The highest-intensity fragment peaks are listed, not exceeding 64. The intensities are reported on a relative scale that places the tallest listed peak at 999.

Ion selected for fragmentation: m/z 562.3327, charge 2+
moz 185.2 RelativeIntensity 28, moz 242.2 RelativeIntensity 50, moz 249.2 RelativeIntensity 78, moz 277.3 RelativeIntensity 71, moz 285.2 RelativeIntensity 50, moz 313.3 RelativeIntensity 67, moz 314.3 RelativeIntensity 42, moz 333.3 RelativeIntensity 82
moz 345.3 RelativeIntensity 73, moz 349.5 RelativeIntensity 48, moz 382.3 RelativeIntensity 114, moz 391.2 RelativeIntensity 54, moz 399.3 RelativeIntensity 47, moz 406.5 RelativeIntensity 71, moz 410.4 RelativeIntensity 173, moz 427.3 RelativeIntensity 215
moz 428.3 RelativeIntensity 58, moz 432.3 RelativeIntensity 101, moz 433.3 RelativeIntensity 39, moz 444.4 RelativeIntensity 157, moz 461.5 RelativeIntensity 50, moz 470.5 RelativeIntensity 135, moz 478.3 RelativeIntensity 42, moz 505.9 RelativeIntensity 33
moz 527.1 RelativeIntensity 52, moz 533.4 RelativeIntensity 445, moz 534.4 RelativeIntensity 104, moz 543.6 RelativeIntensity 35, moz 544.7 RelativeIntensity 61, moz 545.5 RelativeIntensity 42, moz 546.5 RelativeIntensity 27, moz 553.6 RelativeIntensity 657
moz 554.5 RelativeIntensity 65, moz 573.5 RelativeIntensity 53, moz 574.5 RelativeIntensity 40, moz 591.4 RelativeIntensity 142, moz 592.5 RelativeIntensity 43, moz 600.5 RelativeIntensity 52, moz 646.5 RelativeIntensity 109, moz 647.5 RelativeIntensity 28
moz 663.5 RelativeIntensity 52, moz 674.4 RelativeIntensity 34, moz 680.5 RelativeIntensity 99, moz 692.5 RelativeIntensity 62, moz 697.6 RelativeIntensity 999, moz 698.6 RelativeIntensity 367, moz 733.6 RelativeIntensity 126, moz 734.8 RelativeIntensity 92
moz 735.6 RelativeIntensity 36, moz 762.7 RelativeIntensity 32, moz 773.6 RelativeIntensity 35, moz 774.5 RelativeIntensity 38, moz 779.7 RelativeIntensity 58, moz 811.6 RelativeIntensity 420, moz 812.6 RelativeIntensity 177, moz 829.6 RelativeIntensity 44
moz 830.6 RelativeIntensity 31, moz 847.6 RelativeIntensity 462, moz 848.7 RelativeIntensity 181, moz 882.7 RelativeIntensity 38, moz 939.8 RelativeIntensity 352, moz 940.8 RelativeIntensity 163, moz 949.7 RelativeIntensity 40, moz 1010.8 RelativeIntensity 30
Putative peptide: ALGANPGVVAVR (high, 99%)
Monoisotopic mass: 1122.6509 Da | Mass error: -0.1 ppm | Intensity explained: 58% | Bond coverage: 9 of 11 | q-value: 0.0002 | Protein: Cytochrome b-c1 complex subunit 8 (SELMODRAFT_229220, D8STZ8) | Organism: Selaginella moellendorffii | Residues the ladder does not order: A1-L2, A10-V11
Labelled peaks: 185.2 = b2, 285.2 = a4, 313.3 = b4, 345.3 = y3, 349.5 = y7++, 399.3 = a5, 410.4 = b5-NH3, 427.3 = b5, 428.3 = b5 isotope, 444.4 = y4, 470.5 = y10++, 543.6 = y5, 553.6 = parent-H2O++, 600.5 = y6, 663.5 = b8-NH3, 680.5 = b8, 697.6 = y7, 698.6 = y7 isotope, 779.7 = b9, 811.6 = y8, 812.6 = y8 isotope, 882.7 = y9, 939.8 = y10, 940.8 = y10 isotope, 949.7 = b11

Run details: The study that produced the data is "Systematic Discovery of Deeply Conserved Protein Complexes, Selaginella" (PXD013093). organism=Selaginella moellendorffii. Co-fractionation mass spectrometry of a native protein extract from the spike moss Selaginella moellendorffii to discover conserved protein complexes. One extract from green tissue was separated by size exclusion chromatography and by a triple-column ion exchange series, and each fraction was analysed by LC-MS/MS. Sample details: run type: fraction series; material: green tissue; extract: native protein extract, size exclusion chromatography; fraction: SEC fraction 06. enzyme=trypsin. Measured on Orbitrap Fusion Lumos. MS2 resolution: low (0.5 m/z tolerance).